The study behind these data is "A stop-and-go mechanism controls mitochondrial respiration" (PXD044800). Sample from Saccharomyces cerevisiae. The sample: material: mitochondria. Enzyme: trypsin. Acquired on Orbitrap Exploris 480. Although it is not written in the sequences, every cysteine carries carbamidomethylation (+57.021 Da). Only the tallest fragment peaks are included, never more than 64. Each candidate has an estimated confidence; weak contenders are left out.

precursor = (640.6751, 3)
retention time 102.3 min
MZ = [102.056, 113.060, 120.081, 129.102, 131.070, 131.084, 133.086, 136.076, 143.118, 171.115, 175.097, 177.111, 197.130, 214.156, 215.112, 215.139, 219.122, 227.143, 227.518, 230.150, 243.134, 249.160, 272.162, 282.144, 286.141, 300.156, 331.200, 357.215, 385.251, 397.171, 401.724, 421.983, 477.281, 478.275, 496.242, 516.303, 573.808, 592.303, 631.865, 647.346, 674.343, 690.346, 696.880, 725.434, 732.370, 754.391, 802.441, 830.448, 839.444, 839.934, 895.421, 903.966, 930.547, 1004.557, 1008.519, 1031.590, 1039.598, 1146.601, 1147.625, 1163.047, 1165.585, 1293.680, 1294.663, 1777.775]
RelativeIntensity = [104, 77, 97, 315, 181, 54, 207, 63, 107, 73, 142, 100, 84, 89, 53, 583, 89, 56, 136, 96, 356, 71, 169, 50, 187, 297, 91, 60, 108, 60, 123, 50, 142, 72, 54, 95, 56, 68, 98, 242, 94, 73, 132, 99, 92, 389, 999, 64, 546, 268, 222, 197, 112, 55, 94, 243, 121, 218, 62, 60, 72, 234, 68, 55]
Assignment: LEGIDVFDTKPLDSSRK
ID confidence: 99%
Chemical formula: C84H138N22O29 | Monoisotopic mass: 1919.0000 Da | Mass error: +1.8 ppm | Intensity explained: 65% | Bonds covered: 12 of 16 | Organism: Saccharomyces cerevisiae | Precursor neutral mass: 1919.003 Da | Order not fixed by the main ion series: P11-L12, S14-K17
Ion assignments:
m/z 102.056: immonium E
m/z 120.081: immonium F
m/z 129.102: y1-H2O
m/z 143.118: int(GI-CO)
m/z 171.115: int(GI)
m/z 215.139: a2
m/z 230.150: int(TK)
m/z 243.134: b2
m/z 272.162: a3
m/z 282.144: b3-H2O
m/z 286.141: int(GID)
m/z 300.156: b3
m/z 401.724: y7^2
m/z 477.281: y4
m/z 516.303: y9^2
m/z 573.808: y10^2
m/z 592.303: y5
m/z 647.346: y11^2
m/z 696.880: y12^2
m/z 754.391: y13^2
m/z 802.441: y7
m/z 830.448: y15-H2O^2
m/z 839.444: y15^2
m/z 903.966: y16^2
m/z 930.547: y8
m/z 1031.590: y9
m/z 1146.601: y10
m/z 1293.680: y11